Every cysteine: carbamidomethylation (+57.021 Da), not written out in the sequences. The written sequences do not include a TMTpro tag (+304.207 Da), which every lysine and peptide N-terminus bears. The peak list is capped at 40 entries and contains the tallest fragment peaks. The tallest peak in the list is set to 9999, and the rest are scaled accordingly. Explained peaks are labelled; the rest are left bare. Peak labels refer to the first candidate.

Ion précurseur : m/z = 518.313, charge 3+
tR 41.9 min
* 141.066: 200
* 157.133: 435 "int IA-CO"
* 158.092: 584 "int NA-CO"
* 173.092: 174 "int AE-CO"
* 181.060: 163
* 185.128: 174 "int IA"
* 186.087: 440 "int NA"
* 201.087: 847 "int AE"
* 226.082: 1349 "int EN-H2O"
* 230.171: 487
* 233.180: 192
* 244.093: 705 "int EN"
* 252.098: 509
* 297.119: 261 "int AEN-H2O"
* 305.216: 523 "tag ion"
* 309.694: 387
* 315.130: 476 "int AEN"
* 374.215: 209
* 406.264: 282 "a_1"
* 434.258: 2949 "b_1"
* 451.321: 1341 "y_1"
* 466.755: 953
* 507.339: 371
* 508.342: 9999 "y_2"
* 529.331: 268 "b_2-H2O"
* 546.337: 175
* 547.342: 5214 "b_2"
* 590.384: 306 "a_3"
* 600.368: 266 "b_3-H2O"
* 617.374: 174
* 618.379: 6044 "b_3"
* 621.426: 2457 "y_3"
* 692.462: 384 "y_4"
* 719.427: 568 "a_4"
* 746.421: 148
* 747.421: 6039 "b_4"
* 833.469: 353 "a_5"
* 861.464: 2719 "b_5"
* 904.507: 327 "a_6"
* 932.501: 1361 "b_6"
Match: EIAENALGK
Confidence: 99%
Not ruled out: nothing close
Modifications: only the fixed ones | Chemical formula: C56[13C]14H119N13[15N]4O21 | Backbone bonds with an ion: 8 of 8 | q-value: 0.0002 | Source protein: Heterogeneous nuclear ribonucleoprotein H3 (HNRNPH3, P31942) | Residues: 68-76 | Precursor neutral mass: 1551.917 Da | Order not fixed by the main ion series: none

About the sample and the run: Derived from Homo sapiens. Sample details: material: cells. The protease used was trypsin. Fragmentation was done with HCD.